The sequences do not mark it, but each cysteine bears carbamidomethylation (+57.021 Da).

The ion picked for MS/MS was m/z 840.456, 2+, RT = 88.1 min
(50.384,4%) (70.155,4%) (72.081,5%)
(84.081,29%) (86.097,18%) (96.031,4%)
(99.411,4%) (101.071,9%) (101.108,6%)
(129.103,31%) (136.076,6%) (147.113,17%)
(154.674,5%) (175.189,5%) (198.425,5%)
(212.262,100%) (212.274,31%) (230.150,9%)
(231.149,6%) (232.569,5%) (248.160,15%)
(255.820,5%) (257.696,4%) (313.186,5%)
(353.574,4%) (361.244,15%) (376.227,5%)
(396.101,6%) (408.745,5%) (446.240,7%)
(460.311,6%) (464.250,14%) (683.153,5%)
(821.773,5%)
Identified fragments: y1 +K at 147.11, y2 +T at 248.16, y3 +L at 361.24, y4 +V at 460.31, b2 +KT at 230.15, b4 +FS at 464.25, y1-H2O at 129.10, b4-H2O at 446.24, a1 at 101.11, immonium V at 72.08, immonium K-NH3 at 84.08, immonium L/I at 86.10, immonium Q at 101.07
Peptide: KTFSPQEISAMVLTK, probable
Monoisotopic mass: 1678.8964 Da
Cleavages seen: 6 of 14
Protein: non-chaperonin molecular chaperone ATPase (CNAG_00334, J9VEL7)
Residues whose order the peaks leave open: K1-T2, F3-S4, P5-M11

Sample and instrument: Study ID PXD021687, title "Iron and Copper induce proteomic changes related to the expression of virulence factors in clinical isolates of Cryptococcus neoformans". The sample is from Cryptococcus neoformans VNI. The enzyme used for digestion was trypsin. Acquisition was done on Q Exactive HF.